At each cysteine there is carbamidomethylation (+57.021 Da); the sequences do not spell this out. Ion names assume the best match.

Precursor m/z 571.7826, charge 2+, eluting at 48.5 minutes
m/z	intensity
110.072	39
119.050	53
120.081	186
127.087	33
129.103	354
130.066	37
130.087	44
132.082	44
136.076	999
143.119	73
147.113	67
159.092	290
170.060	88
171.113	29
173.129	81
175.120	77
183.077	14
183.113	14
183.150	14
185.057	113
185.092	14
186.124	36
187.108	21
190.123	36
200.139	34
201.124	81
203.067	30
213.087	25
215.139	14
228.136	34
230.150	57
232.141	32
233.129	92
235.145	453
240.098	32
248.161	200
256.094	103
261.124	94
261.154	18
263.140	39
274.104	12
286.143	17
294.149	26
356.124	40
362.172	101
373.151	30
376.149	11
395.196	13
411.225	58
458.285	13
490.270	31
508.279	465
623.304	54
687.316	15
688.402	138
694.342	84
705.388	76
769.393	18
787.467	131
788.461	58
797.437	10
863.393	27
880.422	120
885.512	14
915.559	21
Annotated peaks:
m/z 147.113: y1 +K
m/z 248.161: y2 +T
m/z 411.225: y3 +Y
m/z 508.279: y4 +P
m/z 623.304: y5 +D
m/z 694.342: y6 +A
m/z 880.422: y7 +W
m/z 263.140: b2 +YV
m/z 129.103: y1-18
m/z 130.087: y1-17
m/z 230.150: y2-18
m/z 490.270: y4-18
m/z 863.393: y7-17
m/z 235.145: a2
m/z 185.092: internal DP-28
m/z 213.087: internal DP
m/z 233.129: internal PY-28
m/z 261.124: internal PY
m/z 362.172: internal PYT
m/z 373.151: internal WAD
m/z 376.149: internal DPY
m/z 136.076: immonium Y
m/z 159.092: immonium W
Proposed peptide: YVWADPYTK 0.99
Calculated mass: 1141.5444 Da
Share of listed intensity explained: 65%
Bond coverage: 7 of 8
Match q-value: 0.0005
Protein: Uncharacterized protein (HMPREF9195_00692, A0AA87TGZ4)
Observed mass: 1141.551 Da

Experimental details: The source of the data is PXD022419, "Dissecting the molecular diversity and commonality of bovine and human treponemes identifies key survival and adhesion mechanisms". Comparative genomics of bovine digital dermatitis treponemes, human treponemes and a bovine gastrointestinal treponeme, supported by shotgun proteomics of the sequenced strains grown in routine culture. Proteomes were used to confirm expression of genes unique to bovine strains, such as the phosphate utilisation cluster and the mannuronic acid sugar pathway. Recorded for this sample: organism: Treponema sp. T19; material: cell pellet. Protein cleavage by trypsin. Which instrument? Q Exactive.